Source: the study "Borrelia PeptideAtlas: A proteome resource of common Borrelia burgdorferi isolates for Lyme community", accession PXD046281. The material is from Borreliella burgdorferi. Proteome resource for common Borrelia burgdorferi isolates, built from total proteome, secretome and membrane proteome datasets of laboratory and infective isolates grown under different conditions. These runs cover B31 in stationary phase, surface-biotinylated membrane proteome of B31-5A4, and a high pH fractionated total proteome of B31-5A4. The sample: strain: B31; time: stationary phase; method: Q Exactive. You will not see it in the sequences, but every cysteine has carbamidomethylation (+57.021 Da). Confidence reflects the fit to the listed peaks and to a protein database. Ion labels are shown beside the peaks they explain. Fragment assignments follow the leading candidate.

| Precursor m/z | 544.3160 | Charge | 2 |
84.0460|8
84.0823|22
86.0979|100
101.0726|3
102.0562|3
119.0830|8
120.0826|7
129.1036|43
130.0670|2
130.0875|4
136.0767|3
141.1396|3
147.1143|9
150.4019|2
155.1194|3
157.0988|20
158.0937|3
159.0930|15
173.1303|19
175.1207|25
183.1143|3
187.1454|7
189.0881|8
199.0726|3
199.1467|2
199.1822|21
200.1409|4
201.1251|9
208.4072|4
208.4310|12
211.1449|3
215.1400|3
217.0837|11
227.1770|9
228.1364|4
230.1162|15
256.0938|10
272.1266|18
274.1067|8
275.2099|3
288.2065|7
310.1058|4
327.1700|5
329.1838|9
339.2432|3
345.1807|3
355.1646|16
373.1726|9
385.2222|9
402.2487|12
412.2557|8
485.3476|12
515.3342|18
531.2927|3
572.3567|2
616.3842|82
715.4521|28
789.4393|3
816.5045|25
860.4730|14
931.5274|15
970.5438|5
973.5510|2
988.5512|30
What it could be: unidentified